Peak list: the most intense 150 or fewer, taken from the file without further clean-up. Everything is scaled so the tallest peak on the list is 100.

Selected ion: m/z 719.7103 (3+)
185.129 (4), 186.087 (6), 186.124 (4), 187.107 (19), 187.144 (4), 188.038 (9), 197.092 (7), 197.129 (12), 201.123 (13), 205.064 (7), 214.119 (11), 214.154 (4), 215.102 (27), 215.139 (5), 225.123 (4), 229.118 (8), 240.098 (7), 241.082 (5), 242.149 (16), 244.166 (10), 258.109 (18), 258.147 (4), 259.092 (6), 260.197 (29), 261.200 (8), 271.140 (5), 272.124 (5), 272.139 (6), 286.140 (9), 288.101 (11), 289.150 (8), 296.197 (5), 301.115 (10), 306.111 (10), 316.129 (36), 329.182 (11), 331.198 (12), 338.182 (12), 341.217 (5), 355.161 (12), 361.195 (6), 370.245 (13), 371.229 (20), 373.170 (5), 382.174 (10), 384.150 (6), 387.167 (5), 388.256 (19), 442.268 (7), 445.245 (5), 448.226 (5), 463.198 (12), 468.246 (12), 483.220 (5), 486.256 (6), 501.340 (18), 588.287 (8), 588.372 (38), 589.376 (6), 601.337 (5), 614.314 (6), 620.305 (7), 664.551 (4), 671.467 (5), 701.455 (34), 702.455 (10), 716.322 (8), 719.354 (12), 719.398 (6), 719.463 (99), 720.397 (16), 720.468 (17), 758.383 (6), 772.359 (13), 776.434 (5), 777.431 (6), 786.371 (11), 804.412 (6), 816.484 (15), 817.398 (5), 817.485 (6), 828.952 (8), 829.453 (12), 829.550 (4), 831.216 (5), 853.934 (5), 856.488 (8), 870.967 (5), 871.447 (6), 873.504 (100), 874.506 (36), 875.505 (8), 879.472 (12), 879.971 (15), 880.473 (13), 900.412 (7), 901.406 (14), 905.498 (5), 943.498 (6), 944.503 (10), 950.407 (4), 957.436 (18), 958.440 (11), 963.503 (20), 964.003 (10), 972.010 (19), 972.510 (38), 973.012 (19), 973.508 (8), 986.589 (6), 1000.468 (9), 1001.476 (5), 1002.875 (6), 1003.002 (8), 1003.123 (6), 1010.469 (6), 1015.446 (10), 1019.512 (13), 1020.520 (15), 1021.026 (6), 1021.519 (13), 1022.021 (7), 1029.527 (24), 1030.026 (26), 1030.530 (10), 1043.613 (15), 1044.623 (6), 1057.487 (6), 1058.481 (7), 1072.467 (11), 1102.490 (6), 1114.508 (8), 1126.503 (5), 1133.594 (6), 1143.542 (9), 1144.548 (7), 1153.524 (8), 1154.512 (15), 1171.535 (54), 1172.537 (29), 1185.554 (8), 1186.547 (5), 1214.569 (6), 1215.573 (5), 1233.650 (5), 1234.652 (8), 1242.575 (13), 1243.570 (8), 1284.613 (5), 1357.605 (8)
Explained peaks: {"260.197": "y2 +LK", "388.256": "y3 +Q", "501.340": "y4 +L", "588.372": "y5 +S", "701.455": "y6 +L", "816.484": "y7 +D", "873.504": "y8 +G", "986.589": "y9 +I", "1043.613": "y10 +G", "828.952": "y15++", "879.472": "y16++ +T", "943.498": "y17++ +Q", "972.010": "y18++ +G", "1029.527": "y19++ +N(+0.98)", "215.102": "b2 +VN(+0.98)", "272.124": "b3 +G", "1000.468": "b9", "1114.508": "b10 +N", "1171.535": "b11 +G", "1284.613": "b12 +I", "370.245": "y3-H2O", "371.229": "y3-NH3", "870.967": "y16-NH3++", "963.503": "y18-NH3++", "1020.520": "y19-H2O++", "197.092": "b2-H2O", "382.174": "b4-H2O", "483.220": "b5-H2O", "1153.524": "b11-H2O", "1154.512": "b11-NH3", "187.107": "a2", "1143.542": "a11", "186.087": "int GQ", "201.123": "int TV", "214.154": "int LQ-CO", "229.118": "int DL", "242.149": "int LQ", "286.140": "int IGD", "301.115": "int N(+0.98)GQ", "329.182": "int QTV", "373.170": "int GDLS", "442.268": "int LSLQ", "261.200": "y2 isotope", "589.376": "y5 isotope", "702.455": "y6 isotope", "817.485": "y7 isotope", "829.453": "y15++ isotope", "874.506": "y8 isotope", "875.505": "y8 2nd isotope", "879.971": "y16++ isotope", "880.473": "y16++ 2nd isotope", "964.003": "y18-NH3++ isotope", "972.510": "y18++ isotope", "973.012": "y18++ 2nd isotope", "973.508": "y18++ 3rd isotope", "1001.476": "b9 isotope", "1021.026": "y19-H2O++ isotope", "1021.519": "y19-H2O++ 2nd isotope", "1022.021": "y19-H2O++ 3rd isotope", "1030.026": "y19++ isotope", "1030.530": "y19++ 2nd isotope", "1044.623": "y10 isotope", "1144.548": "a11 isotope", "1172.537": "b11 isotope"}
Sequence: VN(+0.98)GQTVRDENGIGDLSLQLK
Assignment confidence: high
Mods: deamidation on N2
Error: +0.8 ppm
Explained intensity: 56%
Bond coverage: 15 of 19
Protein: Transporter (CT1745, Q8KBP0)
Stretches of unproven order: V6-E9, L19-K20

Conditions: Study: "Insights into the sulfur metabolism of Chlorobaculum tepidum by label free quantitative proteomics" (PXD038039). The sample material stems from Chlorobaculum tepidum TLS. Experimental condition: material: whole cell lysate; time: 40 hours post incubation. The proteins were cleaved with trypsin. Tandem mass spectra were obtained by HCD.